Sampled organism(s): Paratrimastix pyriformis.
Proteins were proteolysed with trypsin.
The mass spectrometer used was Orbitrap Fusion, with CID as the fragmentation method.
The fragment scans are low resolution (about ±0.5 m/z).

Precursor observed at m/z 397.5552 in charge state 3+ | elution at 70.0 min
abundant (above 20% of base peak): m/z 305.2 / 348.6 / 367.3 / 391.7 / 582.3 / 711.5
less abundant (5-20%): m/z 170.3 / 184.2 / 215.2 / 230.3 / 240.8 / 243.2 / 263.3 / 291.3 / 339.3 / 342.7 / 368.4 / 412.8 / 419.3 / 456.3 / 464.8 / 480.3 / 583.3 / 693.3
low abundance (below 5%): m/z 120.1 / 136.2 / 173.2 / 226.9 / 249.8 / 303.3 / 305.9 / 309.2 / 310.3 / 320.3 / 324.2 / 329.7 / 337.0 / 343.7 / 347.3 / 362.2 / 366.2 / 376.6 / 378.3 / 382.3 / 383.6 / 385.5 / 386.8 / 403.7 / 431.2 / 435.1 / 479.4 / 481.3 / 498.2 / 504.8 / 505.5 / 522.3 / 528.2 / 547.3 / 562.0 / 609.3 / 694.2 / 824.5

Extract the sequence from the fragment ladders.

Neutral precursor mass: 1189.644 Da, from m/z 397.5552 at charge 3+.

y ladder, read from the C-terminal end, beginning with water plus a proton (19.018):
y2 263.3: +244.3 = maybe D + E, or F + P, or L/I + M, or M(+15.99) + P; order not shown
y3 419.3: +156.0 = R
y4 582.3: +163.0 = Y
y5 711.5: +129.2 = E
y6 824.5: +113.0 = L/I
Subtracting the last y ion from MH+: 366.2 = H with the terminal +229.16

The b series is read from the N-terminus and starts from a proton (1.007):
b1 367.3: +366.3 = H with the terminal +229.16
b2 480.3: +113.0 = L/I
b3 609.3: +129.0 = E

These singly charged ions give only part of the sequence: [TMT6plex]-HLEYR[gap 244.3]. I and L are not distinguished.

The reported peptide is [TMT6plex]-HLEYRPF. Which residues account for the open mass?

PF accounts for the 244.3 gap (calc. 244.121).
The whole peptide comes to 1189.645 Da, against 1189.644 measured.

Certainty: 0.95
Labelled peaks: 184.2 (b1 2+), 240.8 (b2 2+), 263.3 (y2), 305.2 (b3 2+), 339.3 (a1), 367.3 (b1), 368.4 (b1 isotope), 386.8 (b4 2+), 391.7 (prec-H2O 3+), 412.8 (y6 2+), 419.3 (y3), 464.8 (b5 2+), 480.3 (b2), 481.3 (b2 isotope), 582.3 (y4), 583.3 (y4 isotope), 609.3 (b3), 711.5 (y5), 824.5 (y6)